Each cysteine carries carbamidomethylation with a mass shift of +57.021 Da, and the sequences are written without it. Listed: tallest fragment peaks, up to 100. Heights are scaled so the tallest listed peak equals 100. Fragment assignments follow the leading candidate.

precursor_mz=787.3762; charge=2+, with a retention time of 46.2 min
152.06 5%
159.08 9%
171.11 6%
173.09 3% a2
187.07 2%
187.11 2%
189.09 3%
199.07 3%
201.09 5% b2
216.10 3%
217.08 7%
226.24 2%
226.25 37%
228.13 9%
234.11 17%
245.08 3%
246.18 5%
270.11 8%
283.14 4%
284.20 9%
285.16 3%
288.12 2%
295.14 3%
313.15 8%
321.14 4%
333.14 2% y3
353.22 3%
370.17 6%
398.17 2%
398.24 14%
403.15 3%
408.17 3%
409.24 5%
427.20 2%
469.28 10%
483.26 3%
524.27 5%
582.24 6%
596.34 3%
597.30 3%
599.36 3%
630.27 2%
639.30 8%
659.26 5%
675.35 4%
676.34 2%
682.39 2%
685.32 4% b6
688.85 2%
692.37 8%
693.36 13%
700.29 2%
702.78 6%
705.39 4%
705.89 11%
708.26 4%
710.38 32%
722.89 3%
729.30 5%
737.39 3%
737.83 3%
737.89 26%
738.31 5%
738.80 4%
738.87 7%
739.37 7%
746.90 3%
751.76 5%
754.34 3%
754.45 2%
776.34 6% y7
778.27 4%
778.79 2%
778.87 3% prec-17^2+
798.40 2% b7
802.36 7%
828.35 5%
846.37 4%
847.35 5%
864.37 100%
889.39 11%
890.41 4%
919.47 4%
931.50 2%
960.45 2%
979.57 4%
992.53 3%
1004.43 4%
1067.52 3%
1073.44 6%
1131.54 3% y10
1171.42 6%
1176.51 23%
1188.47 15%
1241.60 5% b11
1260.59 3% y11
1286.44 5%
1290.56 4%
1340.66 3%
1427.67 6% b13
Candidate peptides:
1. AEIENQIKDAEGEQ [very likely, 90%]
Explained intensity: 6%
Backbone bonds with an ion: 7 of 13
Order taken from the database: A1-E2, N5-Q6, K8-E11, G12-E13

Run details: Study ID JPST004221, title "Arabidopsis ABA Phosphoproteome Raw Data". In terms of species, the sample is from Arabidopsis thaliana. Sample details: strain: Col-0; genotype: wild type; material: root; treatment: abscisic acid (ABA); dose: 50 µM; time: 0 min; extract: phosphopeptide enrichment (HAMMOC). enzyme=trypsin. Which instrument and fragmentation? Q Exactive and HCD.